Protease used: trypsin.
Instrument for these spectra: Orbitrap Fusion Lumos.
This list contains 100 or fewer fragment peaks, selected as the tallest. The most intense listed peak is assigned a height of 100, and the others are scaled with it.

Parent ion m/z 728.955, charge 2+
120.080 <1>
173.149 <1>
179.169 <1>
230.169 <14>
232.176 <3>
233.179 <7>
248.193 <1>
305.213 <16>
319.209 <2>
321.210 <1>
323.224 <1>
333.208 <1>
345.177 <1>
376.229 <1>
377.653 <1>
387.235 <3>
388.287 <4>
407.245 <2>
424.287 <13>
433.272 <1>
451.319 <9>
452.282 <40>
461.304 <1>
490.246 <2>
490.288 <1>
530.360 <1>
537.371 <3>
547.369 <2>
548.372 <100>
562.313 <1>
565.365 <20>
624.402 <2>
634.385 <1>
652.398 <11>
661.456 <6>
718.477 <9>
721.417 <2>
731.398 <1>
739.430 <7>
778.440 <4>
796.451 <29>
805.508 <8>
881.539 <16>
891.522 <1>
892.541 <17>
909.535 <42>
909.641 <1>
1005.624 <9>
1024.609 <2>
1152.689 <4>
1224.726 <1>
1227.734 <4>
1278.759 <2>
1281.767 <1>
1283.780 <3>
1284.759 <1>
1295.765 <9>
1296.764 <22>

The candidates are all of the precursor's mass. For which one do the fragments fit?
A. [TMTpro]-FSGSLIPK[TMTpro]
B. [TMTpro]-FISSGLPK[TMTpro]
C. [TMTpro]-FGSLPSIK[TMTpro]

B, namely [TMTpro]-FISSGLPK[TMTpro]. Ion types: b and y; matched: 7 for A, 13 for B and 3 for C.

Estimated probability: 0.99
Peak assignments: Imm-F 120.080 | tag ion 305.213 | internal ISSG 345.177 | a1 424.287 | y1 451.319 | b1 452.282 | y2-H2O 530.360 | a2 537.371 | y2 548.372 | b2 565.365 | a3 624.402 | b3-H2O 634.385 | b3 652.398 | y3 661.456 | y4 718.477 | b4-H2O 721.417 | b4 739.430 | b5-H2O 778.440 | b5 796.451 | y5 805.508 | a6 881.539 | b6-H2O 891.522 | y6 892.541 | b6 909.535 | y7 1005.624